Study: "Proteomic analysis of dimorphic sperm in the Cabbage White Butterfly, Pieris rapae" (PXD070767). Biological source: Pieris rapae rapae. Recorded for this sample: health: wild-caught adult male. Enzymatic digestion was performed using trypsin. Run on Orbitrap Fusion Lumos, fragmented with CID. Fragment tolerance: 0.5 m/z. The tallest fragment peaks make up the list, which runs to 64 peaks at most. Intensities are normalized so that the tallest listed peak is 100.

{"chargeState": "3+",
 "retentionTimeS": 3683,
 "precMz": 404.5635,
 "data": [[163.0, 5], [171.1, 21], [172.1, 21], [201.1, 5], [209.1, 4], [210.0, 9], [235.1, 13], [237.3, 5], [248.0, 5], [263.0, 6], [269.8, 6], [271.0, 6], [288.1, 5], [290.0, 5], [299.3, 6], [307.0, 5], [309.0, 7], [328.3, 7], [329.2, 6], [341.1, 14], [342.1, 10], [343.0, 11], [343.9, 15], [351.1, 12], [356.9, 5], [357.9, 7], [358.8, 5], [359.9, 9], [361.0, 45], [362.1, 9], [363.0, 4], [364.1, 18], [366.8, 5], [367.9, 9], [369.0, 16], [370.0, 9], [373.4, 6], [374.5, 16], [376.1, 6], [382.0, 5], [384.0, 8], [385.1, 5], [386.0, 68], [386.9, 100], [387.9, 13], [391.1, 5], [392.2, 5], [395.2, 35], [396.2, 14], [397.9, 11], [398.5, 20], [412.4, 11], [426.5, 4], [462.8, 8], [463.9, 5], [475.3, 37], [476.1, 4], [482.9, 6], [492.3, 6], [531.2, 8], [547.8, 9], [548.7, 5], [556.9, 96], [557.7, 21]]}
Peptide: VYRFDGILTK
How sure: almost certain
Modified residues: none
Calculated mass: 1210.6710 Da
Mass error: -1.9 ppm
Intensity explained: 24%
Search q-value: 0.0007
Precursor neutral mass: 1210.669 Da
Peak assignments:
- 235.1: a2
- 341.1: b5(2+)
- 361.0: y3 or b6-18(2+)
- 475.3: y8(2+)
- 531.2: y5
- 556.9: y9(2+)